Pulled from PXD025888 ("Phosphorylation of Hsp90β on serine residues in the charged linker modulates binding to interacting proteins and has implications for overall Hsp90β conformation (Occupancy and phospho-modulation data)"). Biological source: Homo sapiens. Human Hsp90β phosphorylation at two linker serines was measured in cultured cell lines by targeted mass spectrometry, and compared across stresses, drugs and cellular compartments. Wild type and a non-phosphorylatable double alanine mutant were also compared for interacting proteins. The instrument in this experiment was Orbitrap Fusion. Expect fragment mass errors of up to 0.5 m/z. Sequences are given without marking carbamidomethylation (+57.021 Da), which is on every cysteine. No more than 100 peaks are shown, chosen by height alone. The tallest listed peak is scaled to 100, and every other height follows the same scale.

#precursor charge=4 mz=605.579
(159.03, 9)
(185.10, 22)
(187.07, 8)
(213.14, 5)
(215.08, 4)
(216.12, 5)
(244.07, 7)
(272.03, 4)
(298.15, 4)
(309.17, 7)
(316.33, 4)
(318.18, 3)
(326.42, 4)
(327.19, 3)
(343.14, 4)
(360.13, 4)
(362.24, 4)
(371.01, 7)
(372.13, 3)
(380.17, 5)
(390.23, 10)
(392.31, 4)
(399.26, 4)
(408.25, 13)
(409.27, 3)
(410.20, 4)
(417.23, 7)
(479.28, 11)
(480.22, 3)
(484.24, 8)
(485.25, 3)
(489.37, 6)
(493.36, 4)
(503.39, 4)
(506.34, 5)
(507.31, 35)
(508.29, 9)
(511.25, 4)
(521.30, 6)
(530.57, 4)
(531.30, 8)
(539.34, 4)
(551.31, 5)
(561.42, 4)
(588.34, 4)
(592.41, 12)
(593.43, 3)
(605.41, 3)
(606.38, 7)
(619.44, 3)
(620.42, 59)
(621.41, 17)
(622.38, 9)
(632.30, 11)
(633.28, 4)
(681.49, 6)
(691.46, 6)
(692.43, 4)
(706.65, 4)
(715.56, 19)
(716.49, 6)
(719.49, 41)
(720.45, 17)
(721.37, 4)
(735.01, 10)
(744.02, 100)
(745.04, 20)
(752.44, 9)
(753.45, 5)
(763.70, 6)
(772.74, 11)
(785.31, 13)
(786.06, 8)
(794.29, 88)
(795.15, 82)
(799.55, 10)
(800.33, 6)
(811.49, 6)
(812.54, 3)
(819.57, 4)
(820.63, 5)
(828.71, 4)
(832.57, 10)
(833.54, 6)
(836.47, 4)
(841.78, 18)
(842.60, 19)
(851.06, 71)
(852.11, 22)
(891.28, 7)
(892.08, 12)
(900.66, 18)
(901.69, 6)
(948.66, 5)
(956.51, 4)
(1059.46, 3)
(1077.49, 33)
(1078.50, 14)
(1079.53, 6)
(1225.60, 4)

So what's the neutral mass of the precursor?
With 1.00728 as the proton mass, (m/z − 1.00728) × 4 = 2418.287 Da.

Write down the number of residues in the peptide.
22 residues in total.

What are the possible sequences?
K[Label:13C(6)15N(2)]GDVVIVLTGWR[Label:13C(6)15N(4)]PGSGFTNTMR[Label:13C(6)15N(4)], probability 99%

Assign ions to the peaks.
185.10 y1 | 417.23 y3 | 531.30 y4 | 632.30 y5 | 836.47 y7 | 1077.49 y10 | 715.56 y12^2 | 744.02 y13^2 | 794.29 y14^2 | 851.06 y15^2 | 900.66 y16^2 | 309.17 b3 | 408.25 b4 | 507.31 b5 | 620.42 b6 | 719.49 b7 | 832.57 b8 | 298.15 y2-18 | 1059.46 y10-18 | 735.01 y13-18^2 | 479.28 a5 | 592.41 a6 | 390.23 b4-18 or y6^2 | 159.03 imm. W | 409.27 b4 M+1 | 508.29 b5 M+1 | 621.41 b6 M+1 | 633.28 y5 M+1 | 833.54 b8 M+1 | 1078.50 y10 M+1